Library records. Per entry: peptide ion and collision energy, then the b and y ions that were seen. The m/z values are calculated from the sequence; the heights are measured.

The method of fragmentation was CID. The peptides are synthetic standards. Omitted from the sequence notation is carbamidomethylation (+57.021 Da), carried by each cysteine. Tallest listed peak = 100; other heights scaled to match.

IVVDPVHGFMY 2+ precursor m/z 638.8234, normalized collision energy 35
182.081	3	y1
213.160	18	b2
312.228	8	b3
313.122	19	y2
425.699	6	y7²⁺
427.255	12	b4
482.766	6	b9²⁺
483.213	3	y8²⁺
517.212	2	y4
524.308	2	b5
532.747	35	y9²⁺
548.286	44	b10²⁺
582.281	5	y10²⁺
623.376	8	b6
654.270	6	y5
753.339	2	y6
760.435	5	b7
817.457	2	b8
850.392	33	y7
964.525	50	b9
965.419	60	y8
1064.487	100	y9
1095.566	54	b10
1163.555	3	y10

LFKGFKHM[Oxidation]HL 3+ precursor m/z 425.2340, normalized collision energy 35
132.102	3	y1
261.160	9	b2
269.161	4	y2
277.131	19	y4²⁺
341.179	2	y5²⁺
361.223	8	b6²⁺
389.255	4	b3
414.713	3	y6²⁺
416.196	20	y3
443.224	24	y7²⁺
503.271	2	b8²⁺
507.271	100	y8²⁺
553.255	13	y4
571.800	29	b9²⁺
580.805	79	y9²⁺
593.345	3	b5
721.440	8	b6
885.440	2	y7

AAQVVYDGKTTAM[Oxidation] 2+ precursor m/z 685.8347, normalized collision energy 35
237.090	5	y2
271.140	9	b3
338.138	2	y3
370.208	18	b4
439.186	6	y4
451.700	1	y8²⁺
469.277	37	b5
567.281	6	y5
603.312	1	b12²⁺
614.798	13	y11²⁺
624.302	22	y6
632.340	19	b6
650.316	2	y12²⁺
739.329	28	y7
747.367	12	b7
804.389	4	b8
902.392	100	y8
932.484	8	b9
1001.461	35	y9
1033.531	6	b10
1100.529	9	y10
1134.579	13	b11
1205.616	22	b12

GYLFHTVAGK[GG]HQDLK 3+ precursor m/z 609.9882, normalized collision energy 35
221.092	4	b2
260.197	19	y2
334.176	5	b3
470.254	3	y7²⁺
481.245	1	b4
503.282	3	y4
505.773	5	y8²⁺
555.307	3	y9²⁺
594.812	2	b10²⁺
618.303	4	b5
640.341	3	y5
663.341	4	b11²⁺
674.360	14	y11²⁺
719.351	2	b6
727.370	3	b12²⁺
747.894	34	y12²⁺
784.884	100	b13²⁺
804.436	15	y13²⁺
818.420	3	b7
841.426	9	b14²⁺
889.457	2	b8
939.501	2	y7
1010.538	2	y8

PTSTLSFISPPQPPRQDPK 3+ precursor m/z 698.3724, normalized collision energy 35
244.166	22	y2
387.187	2	b4
419.233	1	y7²⁺
483.262	1	y8²⁺
500.271	5	b5
580.315	34	y10²⁺
587.304	4	b6
623.831	30	y11²⁺
680.373	27	y12²⁺
734.372	4	b7
753.907	18	y13²⁺
797.423	40	y14²⁺
803.933	1	b15²⁺
837.458	3	y7
847.456	7	b8
853.965	9	y15²⁺
904.489	5	y16²⁺
925.476	100	b17²⁺
934.488	11	b9
948.005	21	y17²⁺
998.529	6	y18²⁺
1256.652	5	b12

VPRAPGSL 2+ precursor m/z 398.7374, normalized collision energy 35
132.102	9	y1
197.128	4	b2
219.134	7	y2
333.190	18	b7²⁺
349.203	100	y7²⁺
353.230	4	b3
373.208	13	y4
424.267	16	b4
444.245	2	y5
578.341	11	b6
600.346	15	y6
665.373	28	b7
697.399	24	y7

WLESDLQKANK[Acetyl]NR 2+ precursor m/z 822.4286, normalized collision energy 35
289.162	5	y2
300.171	9	b2
386.725	2	y6²⁺
429.213	11	b3
450.754	2	y7²⁺
459.267	13	y3
500.759	2	b8²⁺
507.296	10	y8²⁺
516.245	1	b4
536.277	1	b9²⁺
564.810	5	y9²⁺
573.310	54	y4
593.299	2	b10²⁺
608.326	41	y10²⁺
631.272	20	b5
644.347	100	y5
672.847	61	y11²⁺
729.389	31	y12²⁺
735.373	3	b12²⁺
744.356	11	b6
772.442	81	y6
872.415	21	b7
900.501	53	y7
1000.510	13	b8
1013.585	65	y8
1071.547	25	b9
1128.612	19	y9
1185.590	9	b10
1215.644	37	y10
1344.687	24	y11
1355.695	7	b11
1457.771	2	y12
1469.738	9	b12

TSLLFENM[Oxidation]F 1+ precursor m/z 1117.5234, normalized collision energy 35
415.255	3	b4
427.165	17	y3
556.207	21	y4
562.324	5	b5
691.366	19	b6
703.276	89	y5
805.409	24	b7
816.360	54	y6
929.444	57	y7
952.444	100	b8
1016.476	6	y8

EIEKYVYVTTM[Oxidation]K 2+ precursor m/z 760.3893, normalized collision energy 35
294.148	7	y2
372.177	7	b3
395.196	11	y3
496.244	44	y4
500.271	11	b4
574.805	19	y9²⁺
595.312	30	y5
639.326	26	y10²⁺
663.335	19	b5
695.868	22	y11²⁺
857.444	59	y7
925.467	11	b7
1020.507	100	y8
1024.535	26	b8
1125.583	11	b9
1148.602	19	y9
1226.630	4	b10
1277.645	11	y10
1373.666	4	b11

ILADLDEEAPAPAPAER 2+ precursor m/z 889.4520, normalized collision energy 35
298.213	2	b3
304.162	1	y2
413.239	5	b4
472.251	39	y4
526.324	2	b5
543.289	2	y5
626.794	3	y12²⁺
640.341	40	y6
641.350	17	b6
711.378	4	y7
740.849	3	y14²⁺
770.393	6	b7
776.368	6	y15²⁺
808.431	100	y8
832.910	3	y16²⁺
879.468	24	y9
899.436	7	b8
970.473	49	b9
1008.511	9	y10
1067.526	4	b10
1137.553	10	y11
1138.563	31	b11
1235.615	1	b12
1252.580	6	y12
1306.652	30	b13
1365.664	2	y13
1474.742	2	b15
1480.691	2	y14
1551.729	3	y15
1603.785	2	b16

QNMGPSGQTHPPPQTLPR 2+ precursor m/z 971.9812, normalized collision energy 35
664.857	2	y12²⁺
711.415	2	y6
756.900	3	y14²⁺
785.410	3	y15²⁺
800.336	2	b8
808.468	10	y7
850.930	6	y16²⁺
905.520	100	y8
907.952	3	y17²⁺
1038.442	22	b10
1042.579	6	y9
1135.495	2	b11
1143.627	3	y10